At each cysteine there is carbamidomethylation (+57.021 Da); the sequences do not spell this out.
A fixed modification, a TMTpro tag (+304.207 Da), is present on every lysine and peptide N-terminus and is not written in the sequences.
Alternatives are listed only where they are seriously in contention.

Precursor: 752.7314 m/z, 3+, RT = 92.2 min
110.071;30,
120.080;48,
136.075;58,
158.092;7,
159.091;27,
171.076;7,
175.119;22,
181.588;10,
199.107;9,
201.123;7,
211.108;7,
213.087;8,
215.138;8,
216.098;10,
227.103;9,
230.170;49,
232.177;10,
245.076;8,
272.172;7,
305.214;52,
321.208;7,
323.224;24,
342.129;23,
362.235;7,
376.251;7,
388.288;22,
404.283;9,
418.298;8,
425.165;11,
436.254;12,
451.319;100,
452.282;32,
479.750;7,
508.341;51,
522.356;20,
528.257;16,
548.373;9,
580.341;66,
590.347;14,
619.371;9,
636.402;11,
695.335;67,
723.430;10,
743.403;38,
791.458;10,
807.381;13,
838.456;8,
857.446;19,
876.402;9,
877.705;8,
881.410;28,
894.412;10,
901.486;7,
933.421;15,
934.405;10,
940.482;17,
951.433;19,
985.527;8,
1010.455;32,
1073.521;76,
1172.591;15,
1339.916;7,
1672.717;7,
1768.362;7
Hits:
- FQYNTDVVFDSQGK 99%
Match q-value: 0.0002 | Observed mass: 2255.172 Da
Peak labels:
imm(F)	120.08
imm(Y)	136.08
internal-NT	216.10
intact tag	305.21
y1	451.32
b1	452.28
y2	508.34
b2	580.34
y3-17	619.37
y3	636.40
y4	723.43
b3	743.40
y5	838.46
b4	857.45
b5-18	940.48
y6	985.53
b6	1073.52
b7	1172.59

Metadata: Organism(s): Mus musculus. The sample: material: chondrocytes; extract: total protein (unenriched); fraction: 06. Protease for the digest: trypsin. Data acquired on Orbitrap Fusion Lumos.